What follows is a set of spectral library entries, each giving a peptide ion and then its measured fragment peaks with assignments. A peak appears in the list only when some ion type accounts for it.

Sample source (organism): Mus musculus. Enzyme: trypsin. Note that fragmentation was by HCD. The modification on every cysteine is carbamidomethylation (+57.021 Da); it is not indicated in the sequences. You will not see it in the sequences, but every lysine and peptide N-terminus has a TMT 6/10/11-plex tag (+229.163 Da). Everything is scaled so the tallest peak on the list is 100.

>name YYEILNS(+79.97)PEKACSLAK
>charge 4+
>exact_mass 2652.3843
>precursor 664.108
MZ;Relative intensity (%);Annotation
136.076;5;imm(Y)
230.171;100;whole tag
376.277;44;y1
393.234;28;b1
447.315;53;y2
556.296;17;b2
560.398;10;y3
647.431;21;y4
657.348;10;a3
685.340;96;b3
731.429;22;y9(2+)
765.941;8;y10-H3PO4(2+)
798.425;50;b4
807.462;7;y5
822.965;8;y11-H3PO4(2+)
893.495;6;b5-H2O
911.508;18;b5
$$$$
Assignment confidence: 99%